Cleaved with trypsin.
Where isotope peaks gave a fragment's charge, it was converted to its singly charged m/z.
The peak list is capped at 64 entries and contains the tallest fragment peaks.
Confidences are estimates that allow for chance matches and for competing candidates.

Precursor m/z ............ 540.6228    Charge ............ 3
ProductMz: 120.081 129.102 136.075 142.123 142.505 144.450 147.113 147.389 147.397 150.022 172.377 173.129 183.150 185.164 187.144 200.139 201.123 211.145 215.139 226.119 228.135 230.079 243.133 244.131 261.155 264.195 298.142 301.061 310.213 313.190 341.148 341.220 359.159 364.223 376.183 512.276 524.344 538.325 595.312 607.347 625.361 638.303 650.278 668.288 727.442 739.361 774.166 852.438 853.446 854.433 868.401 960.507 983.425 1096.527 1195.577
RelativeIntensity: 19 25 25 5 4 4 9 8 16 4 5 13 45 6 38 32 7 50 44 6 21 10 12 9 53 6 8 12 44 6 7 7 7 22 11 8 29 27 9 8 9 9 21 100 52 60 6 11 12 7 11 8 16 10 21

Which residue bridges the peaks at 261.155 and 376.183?
Gap: 115.028 | Match: aspartate (D) | Residue mass: 115.027

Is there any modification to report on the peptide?
None to report.

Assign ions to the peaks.
y1-H2O 129.102; immonium Y 136.075; y1 147.113; a2 187.144; b2 215.139; y2-NH3 244.131; y2 261.155; int PIV 310.213; y3-NH3 359.159; y3 376.183; b5 524.344; int PIVID 538.325; y5-H2O 650.278; y5 668.288; y7 868.401; y8 983.425; y9 1096.527; y10 1195.577

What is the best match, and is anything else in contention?
ITPIVIDSLEYDNK
ID confidence: near certain, 99%

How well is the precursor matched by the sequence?
Theoretical m/z = 540.6224, thus error = +0.7 ppm.

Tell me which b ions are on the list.
b2 and b5.

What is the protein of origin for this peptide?
MMS19 nucleotide excision repair protein (LOC113505769, A0A7E5WW46, Trichoplusia ni), residues 850 to 863.